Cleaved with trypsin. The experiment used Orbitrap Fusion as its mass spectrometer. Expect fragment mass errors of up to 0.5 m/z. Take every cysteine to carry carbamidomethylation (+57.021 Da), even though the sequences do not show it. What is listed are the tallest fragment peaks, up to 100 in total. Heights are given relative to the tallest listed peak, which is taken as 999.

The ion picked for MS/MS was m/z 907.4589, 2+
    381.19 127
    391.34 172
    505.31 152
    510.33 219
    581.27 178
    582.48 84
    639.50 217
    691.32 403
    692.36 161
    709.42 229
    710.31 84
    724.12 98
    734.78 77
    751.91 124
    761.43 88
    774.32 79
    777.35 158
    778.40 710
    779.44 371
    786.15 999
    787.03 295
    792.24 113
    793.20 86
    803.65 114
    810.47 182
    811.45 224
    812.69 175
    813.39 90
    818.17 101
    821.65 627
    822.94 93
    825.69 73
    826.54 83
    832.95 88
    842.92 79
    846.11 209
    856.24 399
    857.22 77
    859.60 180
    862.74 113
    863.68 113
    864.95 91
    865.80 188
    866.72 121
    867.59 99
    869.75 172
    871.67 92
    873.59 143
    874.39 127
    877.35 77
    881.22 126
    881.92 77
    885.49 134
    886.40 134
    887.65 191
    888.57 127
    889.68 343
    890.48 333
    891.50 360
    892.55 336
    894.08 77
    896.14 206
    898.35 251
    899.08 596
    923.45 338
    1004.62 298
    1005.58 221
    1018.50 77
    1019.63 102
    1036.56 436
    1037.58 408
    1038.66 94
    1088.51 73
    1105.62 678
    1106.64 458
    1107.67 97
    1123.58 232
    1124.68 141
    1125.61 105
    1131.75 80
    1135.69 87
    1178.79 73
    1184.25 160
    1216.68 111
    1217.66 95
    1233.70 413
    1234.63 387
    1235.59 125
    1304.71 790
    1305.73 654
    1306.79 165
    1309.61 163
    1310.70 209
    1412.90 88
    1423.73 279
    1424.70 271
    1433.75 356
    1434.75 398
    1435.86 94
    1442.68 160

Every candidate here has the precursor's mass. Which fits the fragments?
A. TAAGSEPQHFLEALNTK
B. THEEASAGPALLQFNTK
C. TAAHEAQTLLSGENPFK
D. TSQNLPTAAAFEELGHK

Option C. Matched b and y ions per candidate: 3 for A, 5 for B, 23 for C and 4 for D.

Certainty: secure
Assignments: y14^2+ (786.15); y12 (1304.71); y7 (778.40); y10 (1105.62); y12 isotope (1305.73); y15^2+ (821.65); y10 isotope (1106.64); b10 (1036.56); y11 (1233.70); y6 (691.32); y13 isotope (1434.75); y11 isotope (1234.63); y7 isotope (779.44); y8 (891.50); y13 (1433.75); b9 (923.45); y9 (1004.62); b14 (1423.73); b14 isotope (1424.70); parent-H2O^2+ (898.35); b11 (1123.58); b7 (709.42); y9 isotope (1005.58); b5 (510.33); b8 (810.47); b6 (581.27); y3 (391.34); b13 (1309.61); y4 (505.31); b11 isotope (1124.68); b4 (381.19); y11-NH3 (1216.68); y11-NH3 isotope (1217.66); b7 isotope (710.31); b10-H2O (1018.50); y10-NH3 (1088.51)